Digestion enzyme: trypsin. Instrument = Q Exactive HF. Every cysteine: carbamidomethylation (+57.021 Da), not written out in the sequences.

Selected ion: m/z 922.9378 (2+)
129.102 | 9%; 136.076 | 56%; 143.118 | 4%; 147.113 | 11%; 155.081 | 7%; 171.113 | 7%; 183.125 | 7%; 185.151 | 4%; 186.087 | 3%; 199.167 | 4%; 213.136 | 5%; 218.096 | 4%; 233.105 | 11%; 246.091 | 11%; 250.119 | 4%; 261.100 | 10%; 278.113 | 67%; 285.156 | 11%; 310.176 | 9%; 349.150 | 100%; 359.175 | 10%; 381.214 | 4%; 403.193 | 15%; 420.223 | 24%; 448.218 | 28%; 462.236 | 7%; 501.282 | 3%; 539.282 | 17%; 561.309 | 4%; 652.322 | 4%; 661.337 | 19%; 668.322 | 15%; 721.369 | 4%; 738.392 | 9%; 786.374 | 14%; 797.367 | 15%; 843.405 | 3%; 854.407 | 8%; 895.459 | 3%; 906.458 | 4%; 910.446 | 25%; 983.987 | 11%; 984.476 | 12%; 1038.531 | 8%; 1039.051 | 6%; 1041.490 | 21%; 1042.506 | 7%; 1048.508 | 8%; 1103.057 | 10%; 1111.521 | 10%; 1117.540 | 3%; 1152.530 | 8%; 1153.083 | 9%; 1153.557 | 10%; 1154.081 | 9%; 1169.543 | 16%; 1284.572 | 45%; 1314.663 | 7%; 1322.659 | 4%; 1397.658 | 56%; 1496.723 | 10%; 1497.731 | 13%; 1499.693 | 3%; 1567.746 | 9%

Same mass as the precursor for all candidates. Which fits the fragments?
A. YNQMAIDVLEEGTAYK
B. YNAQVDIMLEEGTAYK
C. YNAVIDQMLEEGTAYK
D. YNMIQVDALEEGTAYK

Candidate C: YNAVIDQMLEEGTAYK. Per candidate, the matched b and y ions number 10 for A, 13 for B, 17 for C and 10 for D.

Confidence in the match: 0.99
Identified fragments: {"b(3)": 349.150, "b(2)": 278.113, "y(12)": 1397.658, "Imm-Y": 136.076, "y(11)": 1284.572, "b(4)": 448.218, "y(8)": 910.446, "a(4)": 420.223, "y(9)": 1041.490, "y(5)": 539.282, "y(10)": 1169.543, "y(6)": 668.322, "y(7)": 797.367, "b(7)-H2O": 786.374, "y(13) isotope": 1497.731, "y(1)": 147.113, "internal NAV": 285.156, "y(13)": 1496.723, "y(2)": 310.176, "y(1)-H2O": 129.102, "b(9)": 1048.508, "y(10)-NH3": 1152.530, "internal AV": 171.113, "internal AV-CO": 143.118, "y(3)": 381.214, "b(5)": 561.309, "a(2)": 250.119, "internal NA": 186.087}